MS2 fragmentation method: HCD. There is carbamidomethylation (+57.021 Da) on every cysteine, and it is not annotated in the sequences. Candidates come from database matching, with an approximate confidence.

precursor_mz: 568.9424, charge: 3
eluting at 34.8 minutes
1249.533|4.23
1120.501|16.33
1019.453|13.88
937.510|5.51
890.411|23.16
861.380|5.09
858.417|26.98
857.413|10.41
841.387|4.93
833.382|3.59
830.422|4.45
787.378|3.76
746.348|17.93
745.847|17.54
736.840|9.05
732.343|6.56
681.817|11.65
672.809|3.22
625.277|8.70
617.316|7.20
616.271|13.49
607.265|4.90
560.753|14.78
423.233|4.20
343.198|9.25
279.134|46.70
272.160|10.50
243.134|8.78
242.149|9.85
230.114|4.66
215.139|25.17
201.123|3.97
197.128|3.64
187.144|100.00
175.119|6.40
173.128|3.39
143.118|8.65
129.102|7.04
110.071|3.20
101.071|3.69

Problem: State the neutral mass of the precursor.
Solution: Applying (m/z − 1.00728) × 3 yields 1703.805 Da.

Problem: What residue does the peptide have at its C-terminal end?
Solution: R, that is, arginine.

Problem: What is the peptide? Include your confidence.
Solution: {"TLGALETEGTDGHTFR": "99%"}

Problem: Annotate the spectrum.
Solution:
y1 175.119
y3 423.233
y5 617.316
y6 732.343
y7 833.382
y8 890.411
y9 1019.453
y10 1120.501
y10 2+ 560.753
y11 1249.533
y11 2+ 625.277
y12 2+ 681.817
y14 2+ 745.847
b2 215.139
b3 272.160
b4 343.198
y11-H2O 2+ 616.271
y12-H2O 2+ 672.809
y14-H2O 2+ 736.840
b2-H2O 197.128
a2 187.144
int(LGA) 242.149
int(LE) 243.134
immonium H 110.071
y14 2+ isotope 746.348

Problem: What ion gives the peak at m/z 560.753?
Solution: What appears at m/z 560.753 is y10 2+, namely the last 10 residues (TEGTDGHTFR), charge 2+.

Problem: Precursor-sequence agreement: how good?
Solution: m/z (calc) = 568.9444; error = -3.6 ppm.